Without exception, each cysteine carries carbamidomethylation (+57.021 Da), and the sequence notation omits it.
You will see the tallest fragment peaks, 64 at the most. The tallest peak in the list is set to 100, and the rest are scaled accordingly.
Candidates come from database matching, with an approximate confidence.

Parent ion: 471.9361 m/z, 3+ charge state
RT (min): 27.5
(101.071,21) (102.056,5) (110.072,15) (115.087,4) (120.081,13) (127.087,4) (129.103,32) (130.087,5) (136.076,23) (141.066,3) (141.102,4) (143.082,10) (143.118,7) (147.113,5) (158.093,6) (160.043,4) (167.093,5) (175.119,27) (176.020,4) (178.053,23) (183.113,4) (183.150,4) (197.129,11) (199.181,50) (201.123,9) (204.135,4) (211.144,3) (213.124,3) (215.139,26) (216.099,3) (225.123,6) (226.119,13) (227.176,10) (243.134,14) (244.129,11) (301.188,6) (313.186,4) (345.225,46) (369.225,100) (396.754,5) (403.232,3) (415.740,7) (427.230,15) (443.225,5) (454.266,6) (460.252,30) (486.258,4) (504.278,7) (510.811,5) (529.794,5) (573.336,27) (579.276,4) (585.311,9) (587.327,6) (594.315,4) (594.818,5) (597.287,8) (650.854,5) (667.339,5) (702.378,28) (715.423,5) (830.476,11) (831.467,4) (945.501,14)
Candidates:
* IIELDKELN[Deamidated]GLR, probability 98%
Modifications: deamidation on N9 | Molecular formula: C62H108N16O21 | Calculated monoisotopic mass: 1412.7875 Da | Precursor error: -0.7 ppm | Residues the ladder does not order: G10-L11
Annotation: 199.181 is a2+ | 345.225 is y3+ | 460.252 is y4+ | 702.378 is y6+ | 175.119 is y1+ | 573.336 is y5+ | 945.501 is y8+ | 830.476 is y7+ | 227.176 is b2+ | 585.311 is y10-H2O++ | 415.740 is y7++ | 158.093 is y1-NH3+ | 102.056 is immonium E | 594.818 is y10++ isotope | 529.794 is y9++ | 443.225 is y4-NH3+ | 650.854 is y11++ | 594.315 is y10++ | 486.258 is int(ELDK)

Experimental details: The sample material stems from Methylomonas sp. Experimental condition: strain: DH-1; material: cells; medium: nitrate mineral salts medium with 20% methane. Proteins were subjected to digestion with trypsin. Tandem mass spectra were obtained on Q Exactive Plus by means of HCD fragmentation.